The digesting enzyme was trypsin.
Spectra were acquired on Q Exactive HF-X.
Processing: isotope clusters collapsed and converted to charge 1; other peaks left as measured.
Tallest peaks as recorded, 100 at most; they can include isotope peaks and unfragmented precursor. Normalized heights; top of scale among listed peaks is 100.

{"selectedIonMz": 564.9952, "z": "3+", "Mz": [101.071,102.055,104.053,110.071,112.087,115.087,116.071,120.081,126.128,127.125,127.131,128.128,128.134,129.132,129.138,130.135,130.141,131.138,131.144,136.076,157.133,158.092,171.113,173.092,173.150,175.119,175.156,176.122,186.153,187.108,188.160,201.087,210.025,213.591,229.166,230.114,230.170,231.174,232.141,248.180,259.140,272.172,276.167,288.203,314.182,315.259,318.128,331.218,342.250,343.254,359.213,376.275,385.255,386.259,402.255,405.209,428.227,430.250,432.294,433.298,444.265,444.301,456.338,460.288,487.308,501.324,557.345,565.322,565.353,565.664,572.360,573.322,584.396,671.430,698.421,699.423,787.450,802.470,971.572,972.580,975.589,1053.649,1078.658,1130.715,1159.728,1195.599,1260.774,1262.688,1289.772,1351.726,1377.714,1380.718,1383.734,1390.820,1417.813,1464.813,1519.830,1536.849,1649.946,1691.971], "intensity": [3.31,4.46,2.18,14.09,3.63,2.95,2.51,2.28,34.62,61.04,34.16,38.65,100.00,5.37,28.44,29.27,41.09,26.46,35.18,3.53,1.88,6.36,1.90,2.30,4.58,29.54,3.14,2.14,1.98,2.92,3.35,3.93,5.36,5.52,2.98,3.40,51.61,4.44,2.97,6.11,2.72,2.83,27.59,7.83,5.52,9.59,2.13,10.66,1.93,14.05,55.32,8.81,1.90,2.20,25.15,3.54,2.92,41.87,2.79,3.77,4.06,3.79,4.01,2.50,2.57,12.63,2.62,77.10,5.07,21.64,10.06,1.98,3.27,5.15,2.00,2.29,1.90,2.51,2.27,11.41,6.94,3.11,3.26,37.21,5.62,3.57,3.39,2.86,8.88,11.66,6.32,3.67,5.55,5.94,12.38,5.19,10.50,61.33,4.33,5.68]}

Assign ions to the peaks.
101.07: imm Q; 102.06: imm E; 104.05: imm M; 112.09: imm R-NH3; 126.13: reporter; 127.13: reporter; 127.13: reporter; 128.13: reporter; 128.13: reporter; 129.13: reporter; 129.14: reporter; 130.14: reporter; 130.14: reporter; 131.14: reporter; 131.14: reporter; 158.09: y1-NH3; 175.12: y1; 176.12: y1 iso1; 230.17: cleaved tag; 231.17: cleaved tag iso1; 259.14: y2-NH3; 276.17: y2; 315.26: a1; 343.25: b1; 405.21: y3; 444.30: b2; 572.36: b3; 671.43: b4; 802.47: b5; 1159.73: b6; 1417.81: b8

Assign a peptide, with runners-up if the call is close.
[TMT6plex]-LTQVMK[TMT6plex]EETR, confident, 99%

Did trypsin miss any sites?
After K6; 1 in total.